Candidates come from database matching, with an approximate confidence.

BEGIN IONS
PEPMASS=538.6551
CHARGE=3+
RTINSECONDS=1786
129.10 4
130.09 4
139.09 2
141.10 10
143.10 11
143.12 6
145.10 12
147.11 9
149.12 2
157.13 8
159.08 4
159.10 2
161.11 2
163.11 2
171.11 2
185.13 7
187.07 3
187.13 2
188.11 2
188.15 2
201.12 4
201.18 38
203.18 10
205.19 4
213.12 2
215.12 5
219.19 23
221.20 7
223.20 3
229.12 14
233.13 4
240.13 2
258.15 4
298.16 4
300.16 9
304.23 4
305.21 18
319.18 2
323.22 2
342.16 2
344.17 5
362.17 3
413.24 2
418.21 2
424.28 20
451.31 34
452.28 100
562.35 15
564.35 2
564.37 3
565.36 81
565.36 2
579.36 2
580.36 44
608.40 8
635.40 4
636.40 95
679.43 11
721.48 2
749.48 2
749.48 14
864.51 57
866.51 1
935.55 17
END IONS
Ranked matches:
1. [iTRAQ8plex]-FLAIDAVEK[iTRAQ8plex] (99%)
PTMs: an iTRAQ 8-plex tag on the N-terminus and an iTRAQ 8-plex tag on K9 | Calculated mass: 1612.9650 Da | Backbone bonds with an ion: 8 of 8 | Order not fixed by the main ion series: none
Marked peaks: internal-AV-28 (143.12), internal-LA-28 (157.13), internal-DA-28 (159.08), internal-AV (171.11), internal-LA (185.13), internal-DA (187.07), internal-ID-28 (201.12), internal-ID (229.12), internal-AID (300.16), tag ion (305.21), internal-LAID (413.24), a_1 (424.28), y_1 (451.31), b_1 (452.28), y_2-18 (562.35), b_2 (565.36), y_2 (580.36), a_3 (608.40), b_3 (636.40), y_3 (679.43), a_4 (721.48), b_4 (749.48), b_5 (864.51), b_6 (935.55)

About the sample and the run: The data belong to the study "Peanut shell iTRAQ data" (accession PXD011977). Sample from Arachis hypogaea. Sample conditions: run type: fraction series; material: shell; extract: high-pH reversed-phase peptide fraction; itraq channels: mixed treatment conditions. Protein digestion was performed with trypsin. The instrument used was TripleTOF 5600.